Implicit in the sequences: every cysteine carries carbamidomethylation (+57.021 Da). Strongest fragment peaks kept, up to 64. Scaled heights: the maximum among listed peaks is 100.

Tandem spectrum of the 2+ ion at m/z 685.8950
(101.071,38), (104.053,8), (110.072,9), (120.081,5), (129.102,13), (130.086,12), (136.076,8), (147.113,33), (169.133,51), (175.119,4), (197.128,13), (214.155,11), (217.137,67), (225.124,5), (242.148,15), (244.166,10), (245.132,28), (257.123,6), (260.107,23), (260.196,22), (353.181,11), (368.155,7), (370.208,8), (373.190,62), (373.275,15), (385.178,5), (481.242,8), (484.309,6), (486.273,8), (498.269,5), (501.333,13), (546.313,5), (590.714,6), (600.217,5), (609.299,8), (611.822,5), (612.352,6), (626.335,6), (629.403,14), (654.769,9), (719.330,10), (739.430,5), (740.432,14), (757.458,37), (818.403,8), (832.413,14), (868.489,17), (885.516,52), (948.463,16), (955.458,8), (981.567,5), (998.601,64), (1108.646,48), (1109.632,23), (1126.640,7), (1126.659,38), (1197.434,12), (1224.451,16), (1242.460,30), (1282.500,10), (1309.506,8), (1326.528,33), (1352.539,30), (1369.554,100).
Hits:
#1 LMQLQQQQLLK	0.99
PTMs: none; Chemical formula: C60H107N17O17S; Backbone bonds with an ion: 8 of 10; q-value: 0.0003; Neutral mass: 1369.775 Da; Order not shown by the fragments: L1-M2, Q8-L9
Fragment matches: y1 147.113, y2 260.196, y4 501.333, y5 629.403, y6 757.458, y7 885.516, y8 998.601, y9 1126.659, b2 245.132, b3 373.190, b4 486.273, y1-H2O 129.102, y1-NH3 130.086, y4-NH3 484.309, y6-NH3 740.432, y7-NH3 868.489, y8-NH3 981.567, y9-NH3 1109.632, a2 217.137, internal QL-CO 214.155, internal QL 242.148, internal QQ 257.123, internal MQ 260.107, internal QLQ 370.208, internal QLQQ 498.269, Imm-Q 101.071, Imm-M 104.053

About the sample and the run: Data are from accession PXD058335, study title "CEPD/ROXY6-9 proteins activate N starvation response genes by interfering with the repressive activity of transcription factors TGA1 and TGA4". The biological source of the sample is Arabidopsis thaliana. Proteolysis: trypsin. What were the spectra measured on? Q Exactive HF. The peak lists were processed by MaxQuant, which moves fragments of known charge to their 1+ m/z.